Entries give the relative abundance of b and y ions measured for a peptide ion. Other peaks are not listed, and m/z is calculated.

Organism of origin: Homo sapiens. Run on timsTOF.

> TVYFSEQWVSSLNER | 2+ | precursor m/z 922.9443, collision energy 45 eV
(201.123,34) "b2"
(304.162,53) "y2"
(364.187,100) "b3"
(418.204,46) "y3"
(511.255,13) "b4"
(531.289,24) "y4"
(618.321,54) "y5"
(705.353,75) "y6"
(727.330,53) "b6"
(804.421,39) "y7"
(855.388,44) "b7"
(990.500,20) "y8"
(1041.468,42) "b8"
(1118.559,27) "y9"
(1247.601,16) "y10"
(1334.634,27) "y11"
(1481.702,43) "y12"
(1644.765,17) "y13"

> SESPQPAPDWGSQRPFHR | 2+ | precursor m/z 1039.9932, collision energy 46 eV
(304.114,70) "b3"
(529.225,92) "b5"
(794.368,100) "b8"
(840.459,89) "y6"
(909.395,91) "b9"
(1170.592,30) "y9"
(1523.687,68) "b14"

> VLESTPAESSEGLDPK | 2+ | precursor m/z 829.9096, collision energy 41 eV
(342.202,56) "b3"
(429.234,57) "b4"
(529.298,14) "y5"
(832.405,26) "y8"
(961.447,52) "y9"
(1129.537,59) "y11"
(1130.521,100) "b11"
(1230.585,26) "y12"
(1317.617,69) "y13"
(1446.659,64) "y14"

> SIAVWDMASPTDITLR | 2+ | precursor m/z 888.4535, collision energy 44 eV
(272.160,49) "b3"
(371.229,65) "b4"
(389.251,49) "y3"
(557.308,24) "b5"
(617.362,64) "y5"
(672.335,39) "b6"
(815.462,100) "y7"
(874.413,41) "b8"
(902.494,34) "y8"
(973.531,45) "y9"
(1104.572,37) "y10"
(1219.599,37) "y11"
(1405.678,51) "y12"

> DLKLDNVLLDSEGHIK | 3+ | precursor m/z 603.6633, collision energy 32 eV
(397.256,25) "y3"
(449.735,28) "y8 2+"
(454.277,16) "y4"
(470.297,28) "b4"
(506.277,29) "y9 2+"
(570.319,28) "b10 2+"
(583.320,21) "y5"
(585.324,34) "b5"
(670.346,17) "y12 2+"
(670.352,27) "y6"
(699.367,53) "b6"
(775.396,20) "b14 2+"
(785.379,100) "y7"
(790.936,30) "y14 2+"
(798.436,90) "b7"
(898.463,98) "y8"
(911.520,26) "b8"
(1011.547,9) "y9"
(1024.604,15) "b9"
(1139.631,22) "b10"

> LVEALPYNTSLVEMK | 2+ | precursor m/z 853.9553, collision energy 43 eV
(342.202,85) "b3"
(407.196,56) "y3"
(413.239,100) "b4"
(526.324,93) "b5"
(619.348,47) "y5"
(706.380,56) "y6"
(807.428,85) "y7"
(921.471,38) "y8"
(1084.534,31) "y9"
(1181.587,73) "y10"
(1294.671,9) "y11"
(1365.708,55) "y12"

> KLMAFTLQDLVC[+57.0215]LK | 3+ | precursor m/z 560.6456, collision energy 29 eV
(346.694,100) "b6 2+"
(373.227,16) "b3"
(420.228,65) "y3"
(438.236,75) "y7 2+"
(519.296,60) "y4"
(591.332,55) "b5"
(618.836,77) "y10 2+"
(632.380,45) "y5"
(692.380,45) "b6"
(747.407,77) "y6"
(875.466,30) "y7"

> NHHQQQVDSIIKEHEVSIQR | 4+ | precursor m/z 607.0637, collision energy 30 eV
(387.176,74) "b6 2+"
(503.294,42) "y4"
(517.227,60) "b4"
(563.304,85) "y9 2+"
(602.362,46) "y5"
(645.285,26) "b5"
(719.904,58) "y12 2+"
(731.405,42) "y6"
(777.418,100) "y13 2+"
(868.464,58) "y7"
(890.981,75) "y15 2+"
(1125.601,51) "y9"

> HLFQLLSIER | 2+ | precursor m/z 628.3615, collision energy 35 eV
(251.150,46) "b2"
(398.219,42) "b3"
(417.246,59) "y3"
(504.278,48) "y4"
(526.277,40) "b4"
(617.362,57) "y5"
(639.361,30) "b5"
(730.446,38) "y6"
(752.445,23) "b6"
(839.477,61) "b7"
(858.504,100) "y7"
(1005.573,78) "y8"
(1118.657,24) "y9"